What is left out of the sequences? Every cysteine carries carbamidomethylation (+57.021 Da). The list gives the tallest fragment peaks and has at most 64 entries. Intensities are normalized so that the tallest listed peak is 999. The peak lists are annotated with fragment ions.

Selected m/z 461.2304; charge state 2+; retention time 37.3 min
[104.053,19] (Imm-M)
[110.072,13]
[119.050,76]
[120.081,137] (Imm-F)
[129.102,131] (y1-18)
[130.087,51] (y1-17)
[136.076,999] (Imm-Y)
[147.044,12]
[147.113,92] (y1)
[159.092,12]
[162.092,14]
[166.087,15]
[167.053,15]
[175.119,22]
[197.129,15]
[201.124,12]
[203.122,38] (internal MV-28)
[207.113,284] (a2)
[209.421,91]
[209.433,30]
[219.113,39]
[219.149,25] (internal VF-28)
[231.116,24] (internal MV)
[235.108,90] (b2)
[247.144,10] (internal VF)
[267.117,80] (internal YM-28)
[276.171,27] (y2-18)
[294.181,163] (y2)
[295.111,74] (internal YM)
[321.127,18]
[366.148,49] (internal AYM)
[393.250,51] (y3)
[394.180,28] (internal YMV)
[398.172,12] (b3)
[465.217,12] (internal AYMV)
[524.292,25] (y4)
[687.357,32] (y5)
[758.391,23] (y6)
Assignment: YAYMVFK, 0.99
Calculated mass: 920.4466 Da
Cleavages seen: 6 of 6
Residues the ladder does not order: none

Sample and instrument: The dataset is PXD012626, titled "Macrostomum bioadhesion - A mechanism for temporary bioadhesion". Source organism: Macrostomum lignano. Experimental condition: strain: DV1. The peptides result from digestion with trypsin. Instrument and fragmentation method: Q Exactive, HCD.